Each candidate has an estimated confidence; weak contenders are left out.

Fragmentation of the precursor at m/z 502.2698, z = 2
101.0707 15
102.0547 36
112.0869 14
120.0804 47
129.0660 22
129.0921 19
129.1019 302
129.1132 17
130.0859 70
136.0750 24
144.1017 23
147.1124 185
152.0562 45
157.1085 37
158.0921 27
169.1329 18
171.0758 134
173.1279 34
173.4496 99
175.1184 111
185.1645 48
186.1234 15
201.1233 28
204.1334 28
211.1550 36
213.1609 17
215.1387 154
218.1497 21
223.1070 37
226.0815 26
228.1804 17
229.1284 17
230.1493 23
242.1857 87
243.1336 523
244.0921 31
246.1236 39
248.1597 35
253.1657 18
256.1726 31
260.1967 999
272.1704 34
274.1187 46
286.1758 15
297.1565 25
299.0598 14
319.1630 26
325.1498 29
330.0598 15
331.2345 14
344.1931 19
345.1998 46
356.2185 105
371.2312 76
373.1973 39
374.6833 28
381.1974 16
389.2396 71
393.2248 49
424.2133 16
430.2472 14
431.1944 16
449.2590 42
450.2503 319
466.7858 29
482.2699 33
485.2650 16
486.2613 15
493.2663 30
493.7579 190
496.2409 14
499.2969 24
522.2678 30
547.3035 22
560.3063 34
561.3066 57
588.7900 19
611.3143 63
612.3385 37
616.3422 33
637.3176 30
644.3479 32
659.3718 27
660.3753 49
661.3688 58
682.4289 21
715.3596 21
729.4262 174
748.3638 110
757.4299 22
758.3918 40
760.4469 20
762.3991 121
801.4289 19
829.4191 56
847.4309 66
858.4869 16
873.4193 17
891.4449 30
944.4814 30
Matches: {"RVPEEFAR": "secure, 99%"}
Modifications: none
Error: +0.4 ppm
Cleavages seen: 6 of 7
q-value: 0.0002
Precursor neutral mass: 1002.525 Da
Interpreted peaks:
102.05 immonium E
112.09 immonium R-NH3
120.08 immonium F
129.11 a1
157.11 y1-H2O
158.09 y1-NH3
175.12 y1
228.18 a2
229.13 y2-NH3
256.17 b2
297.16 b5-H2O++
374.68 y6++
393.22 y3
424.21 y7++
482.27 b4
493.27 precursor-H2O++
493.76 precursor-NH3++
522.27 y4
611.31 b5
748.36 y6
758.39 b6
801.43 a7
829.42 b7
847.43 y7

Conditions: The sample: material: cell lysate; treatment: vehicle (DMSO); time: 4 h. Cleaved with trypsin. Instrument = Orbitrap Fusion.